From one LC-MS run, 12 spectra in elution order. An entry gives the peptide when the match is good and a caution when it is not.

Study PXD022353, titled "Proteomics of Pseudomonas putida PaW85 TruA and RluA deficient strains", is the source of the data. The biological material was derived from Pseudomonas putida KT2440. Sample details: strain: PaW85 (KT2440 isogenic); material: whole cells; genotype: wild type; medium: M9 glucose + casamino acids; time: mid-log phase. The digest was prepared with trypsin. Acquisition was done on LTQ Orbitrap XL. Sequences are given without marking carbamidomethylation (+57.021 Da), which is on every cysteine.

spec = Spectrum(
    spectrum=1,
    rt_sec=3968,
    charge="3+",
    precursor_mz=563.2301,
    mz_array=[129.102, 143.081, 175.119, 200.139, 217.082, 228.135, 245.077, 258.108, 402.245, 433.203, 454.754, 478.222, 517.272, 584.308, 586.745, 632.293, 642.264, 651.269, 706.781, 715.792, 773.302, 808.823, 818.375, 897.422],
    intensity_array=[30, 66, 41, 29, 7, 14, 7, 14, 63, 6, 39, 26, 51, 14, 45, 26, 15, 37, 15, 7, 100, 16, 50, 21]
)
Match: AADEEGCHWDN[Deamidated]GAVR
Confidence: very high, 99%
Cleavages seen: 11 of 14; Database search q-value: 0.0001; Taxon: Pseudomonas putida; Neutral mass: 1686.668 Da; Residues whose order the peaks leave open: G6-C7, G12-V14
Peak assignments:
m/z 773.302: y13 2+
m/z 143.081: b2
m/z 402.245: y4
m/z 517.272: y5
m/z 818.375: y7
m/z 586.745: y10 2+
m/z 175.119: y1
m/z 651.269: y11 2+
m/z 478.222: y8 2+
m/z 632.293: y6
m/z 808.823: y14 2+
m/z 642.264: y11-H2O 2+
m/z 706.781: y12-H2O 2+
m/z 258.108: b3
m/z 228.135: int(GAV)
m/z 715.792: y12 2+
m/z 245.077: int(DE)
m/z 217.082: int(DE-CO)

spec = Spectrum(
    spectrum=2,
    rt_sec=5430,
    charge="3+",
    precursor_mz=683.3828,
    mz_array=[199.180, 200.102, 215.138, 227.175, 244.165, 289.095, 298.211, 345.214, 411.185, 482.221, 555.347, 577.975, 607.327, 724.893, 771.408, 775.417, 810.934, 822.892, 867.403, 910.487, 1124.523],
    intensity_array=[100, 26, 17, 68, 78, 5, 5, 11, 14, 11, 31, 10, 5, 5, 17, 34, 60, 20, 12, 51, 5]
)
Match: LLAQATSDGKGHAQLPITPK selected as M+2
Confidence: moderate, 75%
Also possible: LLAQASTDGKGHAQLPITPK selected as M+2 (very low, 15%)
Neutral mass: 2047.127 Da (M+2 peak)
Peak assignments for the leading candidate:
m/z 199.180: a2
m/z 244.165: y2
m/z 227.175: b2
m/z 810.934: y16 2+
m/z 910.487: y18 2+
m/z 775.417: y15 2+
m/z 555.347: y5
m/z 200.102: int(AQ)
m/z 215.138: int(IT)
m/z 345.214: y3
m/z 724.893: y14 2+
m/z 298.211: b3
m/z 607.327: y18 3+

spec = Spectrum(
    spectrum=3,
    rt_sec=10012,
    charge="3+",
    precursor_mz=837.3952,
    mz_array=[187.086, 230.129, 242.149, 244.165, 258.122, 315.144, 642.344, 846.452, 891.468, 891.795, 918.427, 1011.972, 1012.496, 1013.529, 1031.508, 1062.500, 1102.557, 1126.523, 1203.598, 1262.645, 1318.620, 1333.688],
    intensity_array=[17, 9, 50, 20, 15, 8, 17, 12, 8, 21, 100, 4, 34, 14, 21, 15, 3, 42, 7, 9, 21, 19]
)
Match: AWGATGAEELDGREENITFSMPK selected as M+1
Confidence: low, 60%
Neutral mass: 2509.164 Da (M+1 peak)
Peak assignments:
m/z 1126.523: y21 2+
m/z 244.165: y2
m/z 258.122: b2
m/z 1062.500: y19 2+
m/z 230.129: a2
m/z 315.144: b3
m/z 1011.972: y18 2+

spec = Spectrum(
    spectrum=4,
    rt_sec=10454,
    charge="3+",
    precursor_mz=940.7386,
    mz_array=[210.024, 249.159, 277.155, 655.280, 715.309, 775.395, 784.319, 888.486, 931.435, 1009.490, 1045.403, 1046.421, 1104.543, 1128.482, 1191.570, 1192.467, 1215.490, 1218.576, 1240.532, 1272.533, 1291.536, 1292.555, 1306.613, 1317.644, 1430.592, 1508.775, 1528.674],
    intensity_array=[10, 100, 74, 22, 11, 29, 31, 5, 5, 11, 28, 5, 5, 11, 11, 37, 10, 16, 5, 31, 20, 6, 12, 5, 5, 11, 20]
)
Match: YLIGDDEHGWGEGVVFNM[Oxidation]EGGCYAK selected as M+1
Confidence: high, 90%
Cleavages seen: 8 of 24; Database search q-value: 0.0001; Taxon: Pseudomonas putida; Neutral mass: 2819.194 Da (M+1 peak); Residues whose order the peaks leave open: Y1-L2, G4-G13, N17-M18, G20-K25
Peak assignments:
m/z 249.159: a2
m/z 277.155: b2
m/z 1192.467: y10
m/z 784.319: y7
m/z 1045.403: y9
m/z 655.280: y6
m/z 1291.536: y11
m/z 1528.674: b14
m/z 715.309: b13 2+
m/z 1215.490: y22 2+
m/z 1292.555: b23-H2O 2+
m/z 1430.592: y13-NH3

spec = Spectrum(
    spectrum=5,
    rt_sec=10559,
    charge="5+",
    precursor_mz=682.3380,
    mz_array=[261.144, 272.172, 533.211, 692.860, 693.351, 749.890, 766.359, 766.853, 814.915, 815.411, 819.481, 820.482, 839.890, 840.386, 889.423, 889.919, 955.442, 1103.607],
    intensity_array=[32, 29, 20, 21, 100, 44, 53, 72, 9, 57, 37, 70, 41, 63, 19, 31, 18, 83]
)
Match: CTRDPGLRFENGQFVMIGLQQDN[Deamidated]GRPLMR selected as M+1
Confidence: low, 55%
Neutral mass: 3406.654 Da (M+1 peak)
Peak assignments:
m/z 693.351: y12 2+
m/z 766.853: b13 2+ isotope
m/z 840.386: b14 2+ isotope
m/z 815.411: y14 2+
m/z 766.359: b13 2+
m/z 749.890: y13 2+
m/z 839.890: b14 2+
m/z 889.919: b15 2+ isotope
m/z 533.211: b4
m/z 889.423: b15 2+

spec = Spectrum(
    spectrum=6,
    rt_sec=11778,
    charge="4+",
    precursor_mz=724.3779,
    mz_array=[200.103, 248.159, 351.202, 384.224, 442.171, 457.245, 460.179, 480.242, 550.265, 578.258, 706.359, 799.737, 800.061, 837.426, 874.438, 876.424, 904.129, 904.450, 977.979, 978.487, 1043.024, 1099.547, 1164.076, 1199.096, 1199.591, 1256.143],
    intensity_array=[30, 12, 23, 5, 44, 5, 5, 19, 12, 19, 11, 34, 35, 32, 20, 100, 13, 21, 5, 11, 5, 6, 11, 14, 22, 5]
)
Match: LAAQLAELEAMKSSGELQKEIEFETK selected as M+1
Confidence: low, 55%
Neutral mass: 2893.482 Da (M+1 peak)
Peak assignments:
m/z 799.737: y21 3+
m/z 837.426: y22 3+
m/z 1199.591: y21 2+ isotope
m/z 1199.096: y21 2+
m/z 248.159: y2
m/z 978.487: y17 2+ isotope
m/z 384.224: b4
m/z 977.979: y17 2+

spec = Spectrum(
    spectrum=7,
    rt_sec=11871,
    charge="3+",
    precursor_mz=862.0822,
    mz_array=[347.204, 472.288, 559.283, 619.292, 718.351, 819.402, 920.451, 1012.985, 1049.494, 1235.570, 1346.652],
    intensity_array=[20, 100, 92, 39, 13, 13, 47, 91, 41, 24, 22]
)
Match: ARFEFRWEDQFNLGLDPDTAR selected as M+1
Confidence: low, 60%
Neutral mass: 2583.225 Da (M+1 peak)
Peak assignments:
m/z 559.283: y5
m/z 1012.985: b16 2+
m/z 619.292: b9 2+
m/z 347.204: y3

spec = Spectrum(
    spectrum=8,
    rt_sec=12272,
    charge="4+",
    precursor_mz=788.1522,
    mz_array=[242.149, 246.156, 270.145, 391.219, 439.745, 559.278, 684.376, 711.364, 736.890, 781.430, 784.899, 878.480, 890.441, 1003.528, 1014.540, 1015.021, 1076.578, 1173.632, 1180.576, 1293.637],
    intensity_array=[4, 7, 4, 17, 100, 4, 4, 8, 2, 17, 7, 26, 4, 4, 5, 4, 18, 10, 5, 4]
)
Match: IQFSQHGGPEVLQFVEFEPTPPGPQQVR selected as M+1
Confidence: high, 90%
Cleavages seen: 9 of 27; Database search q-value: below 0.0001; Taxon: Pseudomonas putida; Neutral mass: 3148.580 Da (M+1 peak); Residues whose order the peaks leave open: I1-Q2, F3-V11, V15-E18, P19-T20, G23-R28
Peak assignments:
m/z 439.745: y8 2+
m/z 878.480: y8
m/z 1076.578: y10
m/z 781.430: y7
m/z 391.219: y7 2+
m/z 711.364: b13 2+
m/z 784.899: b14 2+
m/z 1180.576: b11
m/z 684.376: y6
m/z 890.441: b16-NH3 2+
m/z 242.149: b2
m/z 1293.637: b12

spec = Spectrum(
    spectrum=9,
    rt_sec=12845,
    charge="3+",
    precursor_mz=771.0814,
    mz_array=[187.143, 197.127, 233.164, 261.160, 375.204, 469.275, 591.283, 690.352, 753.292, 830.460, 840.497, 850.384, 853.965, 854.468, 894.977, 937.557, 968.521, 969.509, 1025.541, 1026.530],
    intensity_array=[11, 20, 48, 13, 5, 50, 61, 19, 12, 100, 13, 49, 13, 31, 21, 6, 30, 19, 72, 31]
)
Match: FLNFEPVIRNDYSIVISQR selected as M+1
Confidence: very low, 30%
Also possible: FINFEPVIRNDYSIVISQR selected as M+1 (very low, 30%)
Neutral mass: 2310.222 Da (M+1 peak)
Peak assignments for the leading candidate:
m/z 830.460: y14 2+
m/z 1025.541: y17 2+
m/z 233.164: a2
m/z 968.521: y16 2+
m/z 894.977: y15 2+
m/z 197.127: int(PV)
m/z 261.160: b2
m/z 375.204: b3

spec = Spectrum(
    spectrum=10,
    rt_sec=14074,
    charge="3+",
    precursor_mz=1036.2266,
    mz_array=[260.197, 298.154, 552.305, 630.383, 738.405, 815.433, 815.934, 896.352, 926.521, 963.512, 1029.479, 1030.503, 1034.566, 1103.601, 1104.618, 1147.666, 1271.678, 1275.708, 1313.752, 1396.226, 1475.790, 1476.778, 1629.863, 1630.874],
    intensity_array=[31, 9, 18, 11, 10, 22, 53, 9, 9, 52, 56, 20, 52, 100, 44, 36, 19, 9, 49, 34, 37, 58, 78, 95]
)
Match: KWIGSEFKPSTLTPEQQLAELQWFIK selected as M+2
Confidence: low, 60%
Neutral mass: 3105.658 Da (M+2 peak)
Peak assignments:
m/z 1630.874: y13 isotope
m/z 1629.863: y13
m/z 815.934: y13 2+ isotope
m/z 1034.566: y8
m/z 1475.790: b13
m/z 260.197: y2
m/z 815.433: y13 2+
m/z 738.405: b13 2+
m/z 298.154: b2-NH3
m/z 1275.708: y10

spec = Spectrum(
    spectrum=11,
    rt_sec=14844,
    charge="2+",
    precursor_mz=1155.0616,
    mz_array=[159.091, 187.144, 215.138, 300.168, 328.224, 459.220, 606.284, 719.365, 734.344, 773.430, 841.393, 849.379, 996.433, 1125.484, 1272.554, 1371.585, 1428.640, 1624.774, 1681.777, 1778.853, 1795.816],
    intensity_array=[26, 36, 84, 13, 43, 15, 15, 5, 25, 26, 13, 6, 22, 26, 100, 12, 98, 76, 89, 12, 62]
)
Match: TILWNGPVGVFEFDQFGN[Ammonia-loss]GTK
Confidence: moderate, 70%
Neutral mass: 2308.109 Da
Peak assignments:
m/z 1272.554: y11
m/z 1428.640: y13
m/z 1681.777: y16
m/z 215.138: b2
m/z 1624.774: y15
m/z 1795.816: y17
m/z 328.224: b3
m/z 187.144: a2
m/z 159.091: immonium W
m/z 1125.484: y10
m/z 734.344: y7
m/z 996.433: y9
m/z 606.284: y6
m/z 459.220: y5
m/z 841.393: y16 2+
m/z 300.168: int(LW)
m/z 849.379: y8

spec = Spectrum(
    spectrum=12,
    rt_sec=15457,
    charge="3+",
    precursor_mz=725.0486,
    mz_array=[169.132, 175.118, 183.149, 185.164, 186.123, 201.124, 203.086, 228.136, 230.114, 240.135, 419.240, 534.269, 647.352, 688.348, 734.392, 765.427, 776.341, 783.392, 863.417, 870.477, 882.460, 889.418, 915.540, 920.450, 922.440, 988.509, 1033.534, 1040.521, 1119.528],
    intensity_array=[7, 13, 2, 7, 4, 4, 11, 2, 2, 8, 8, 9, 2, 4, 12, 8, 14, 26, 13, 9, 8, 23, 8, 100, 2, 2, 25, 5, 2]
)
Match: GTVPVLDTGAEVLGESLDIMR selected as M+1
Confidence: high, 90%
Cleavages seen: 9 of 20; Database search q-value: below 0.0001; Taxon: Pseudomonas putida; Neutral mass: 2172.124 Da (M+1 peak); Residues whose order the peaks leave open: G1-E11, I19-M20
Peak assignments:
m/z 920.450: y8
m/z 1033.534: y9
m/z 175.118: y1
m/z 863.417: y7
m/z 734.392: y6
m/z 534.269: y4
m/z 240.135: b3-H2O
m/z 419.240: y3
m/z 1040.521: b11
m/z 201.124: int(TV)
m/z 647.352: y5
m/z 230.114: int(TGA)